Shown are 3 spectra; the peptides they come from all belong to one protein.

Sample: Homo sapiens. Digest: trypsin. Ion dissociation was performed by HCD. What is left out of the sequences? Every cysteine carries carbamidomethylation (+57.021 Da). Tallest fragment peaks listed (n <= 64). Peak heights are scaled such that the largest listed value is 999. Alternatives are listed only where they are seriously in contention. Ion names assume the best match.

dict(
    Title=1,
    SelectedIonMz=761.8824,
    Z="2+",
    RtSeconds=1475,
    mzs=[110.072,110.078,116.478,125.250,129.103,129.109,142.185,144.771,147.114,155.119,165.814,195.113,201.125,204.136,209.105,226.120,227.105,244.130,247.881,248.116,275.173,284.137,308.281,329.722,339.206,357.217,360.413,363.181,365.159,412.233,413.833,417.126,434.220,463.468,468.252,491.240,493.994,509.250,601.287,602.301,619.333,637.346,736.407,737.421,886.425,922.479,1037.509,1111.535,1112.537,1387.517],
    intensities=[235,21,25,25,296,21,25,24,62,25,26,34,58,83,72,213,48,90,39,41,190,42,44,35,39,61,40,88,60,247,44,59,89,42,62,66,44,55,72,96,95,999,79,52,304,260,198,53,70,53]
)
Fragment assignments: imm H = 110.072; y1-H2O = 129.103; y1 = 147.114; y2 = 204.136; HA internal = 209.105; b2-H2O = 226.120; b2-NH3 = 227.105; b2 = 244.130; y3 = 275.173; b3-H2O = 339.206; b3 = 357.217; PQH internal = 363.181; y4 = 412.233; PQHA internal = 434.220; b4-H2O = 468.252; PQHAG internal = 491.240; b5 = 601.287; y6 = 637.346; b8 = 886.425; y9 = 922.479; y10 = 1037.509; b10 = 1111.535; b10+i = 1112.537
Sequence: KDLEDGEVPQHAGK (prob. 99%)

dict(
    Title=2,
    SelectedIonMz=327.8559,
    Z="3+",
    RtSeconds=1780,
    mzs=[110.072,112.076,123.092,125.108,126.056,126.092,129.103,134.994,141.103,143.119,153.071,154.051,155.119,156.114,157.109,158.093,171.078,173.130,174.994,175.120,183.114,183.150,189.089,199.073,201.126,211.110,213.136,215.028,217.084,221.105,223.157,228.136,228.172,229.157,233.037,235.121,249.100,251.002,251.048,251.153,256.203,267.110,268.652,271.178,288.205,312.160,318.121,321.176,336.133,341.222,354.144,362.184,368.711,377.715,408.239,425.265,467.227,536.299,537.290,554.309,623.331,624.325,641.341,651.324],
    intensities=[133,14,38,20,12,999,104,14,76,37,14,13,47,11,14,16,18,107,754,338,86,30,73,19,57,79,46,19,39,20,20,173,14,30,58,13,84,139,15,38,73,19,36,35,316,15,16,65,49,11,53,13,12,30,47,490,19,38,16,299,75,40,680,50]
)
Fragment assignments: imm H = 110.072; y1-H2O = 157.109; y1-NH3 = 158.093; LS-CO internal = 173.130; y1 = 175.120; LS-H2O internal = 183.114; SE-CO internal = 189.089; SE-H2O internal = 199.073; LS internal = 201.126; b2-NH3 = 211.110; y3^2 = 213.136; SE internal = 217.084; HL-CO internal = 223.157; b2 = 228.136; EH-H2O internal = 249.100; HL internal = 251.153; EH internal = 267.110; y4-H2O^2 = 268.652; y2-NH3 = 271.178; y2 = 288.205; y5^2 = 321.176; SEH-H2O internal = 336.133; b3 = 341.222; SEH internal = 354.144; y6-H2O^2 = 368.711; y6^2 = 377.715; y3-NH3 = 408.239; y3 = 425.265; LSEH internal = 467.227; y4-H2O = 536.299; y4 = 554.309; y5-H2O = 623.331; y5 = 641.341
Sequence: (ac)-GKLSEHLR (prob. 99%)

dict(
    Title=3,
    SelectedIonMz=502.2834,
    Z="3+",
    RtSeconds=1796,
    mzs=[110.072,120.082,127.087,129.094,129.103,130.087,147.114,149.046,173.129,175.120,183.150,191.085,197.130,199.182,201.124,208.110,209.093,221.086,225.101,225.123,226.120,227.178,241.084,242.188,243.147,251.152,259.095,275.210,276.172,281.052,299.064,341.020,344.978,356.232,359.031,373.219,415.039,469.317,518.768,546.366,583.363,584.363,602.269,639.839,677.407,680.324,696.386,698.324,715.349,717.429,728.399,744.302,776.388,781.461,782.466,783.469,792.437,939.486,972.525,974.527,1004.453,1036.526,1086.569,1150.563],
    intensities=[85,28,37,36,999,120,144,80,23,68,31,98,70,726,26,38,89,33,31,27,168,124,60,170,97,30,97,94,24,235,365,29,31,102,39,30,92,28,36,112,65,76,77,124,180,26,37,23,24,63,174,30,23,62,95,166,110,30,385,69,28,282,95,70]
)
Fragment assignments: y1-H2O = 129.103; y1-NH3 = 130.087; y1 = 147.114; a2 = 199.182; b2 = 227.178; y2 = 275.210; IKN internal = 356.232; b4 = 469.317; y9^2 = 518.768; y5 = 546.366; y11^2 = 639.839; y6 = 677.407; y7 = 792.437; y9-CH4SO = 972.525; y9 = 1036.526; y10-CH4SO = 1086.569; y10 = 1150.563
Sequence: IIKNPM(ox)DMGTIKK (prob. 99%)

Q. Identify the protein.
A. Bromodomain-containing protein 3 (BRD3, Q15059).

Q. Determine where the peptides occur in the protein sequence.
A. IIKNPMDMGTIKK (76-88), KDLEDGEVPQHAGK (291-304), GKLSEHLR (306-313).

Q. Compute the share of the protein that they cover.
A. 35 out of 726 residues (5%).